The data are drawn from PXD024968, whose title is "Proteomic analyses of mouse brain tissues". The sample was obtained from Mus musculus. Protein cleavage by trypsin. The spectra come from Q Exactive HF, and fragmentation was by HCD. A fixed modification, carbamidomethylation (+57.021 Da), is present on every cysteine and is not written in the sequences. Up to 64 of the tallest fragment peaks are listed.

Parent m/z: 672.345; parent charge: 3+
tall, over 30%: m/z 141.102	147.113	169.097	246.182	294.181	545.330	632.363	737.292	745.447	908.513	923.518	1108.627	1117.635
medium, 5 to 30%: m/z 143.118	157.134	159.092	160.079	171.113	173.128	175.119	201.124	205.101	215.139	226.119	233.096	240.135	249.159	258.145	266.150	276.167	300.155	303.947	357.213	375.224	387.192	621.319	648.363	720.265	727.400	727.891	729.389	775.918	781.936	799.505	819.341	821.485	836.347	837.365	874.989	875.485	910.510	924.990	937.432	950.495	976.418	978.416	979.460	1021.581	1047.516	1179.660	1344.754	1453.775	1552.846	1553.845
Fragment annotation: 147.113 is y1 +K, 246.182 is y2 +V, 375.224 is y3 +E, 545.330 is y5 +GI, 632.363 is y6 +S, 745.447 is y7 +L, 908.513 is y8 +Y, 1108.627 is y10 +SL, 1179.660 is y11 +A, 233.096 is b2 +MT, 737.292 is b6, 357.213 is y3-H2O, 720.265 is b6-NH3, 819.341 is b7-NH3, 976.418 is b9-H2O, 205.101 is a2, 143.118 is VA-CO internal, 171.113 is VA internal, 173.128 is SL-CO internal, 201.124 is SL internal, 240.135 is VAS-H2O internal, 258.145 is VAS internal, 300.155 is GIE internal
Candidates, best first:
* MTFENNVASLYLSGIEVK, 99%
Calculated monoisotopic mass: 2014.0081 Da; Intensity explained: 47%; Source protein: Titin (Ttn, A2ASS6); Species: Mus musculus; Neutral mass: 2014.013 Da; Residues the ladder does not order: M1-T2, F3-N6, S9-L10, G14-I15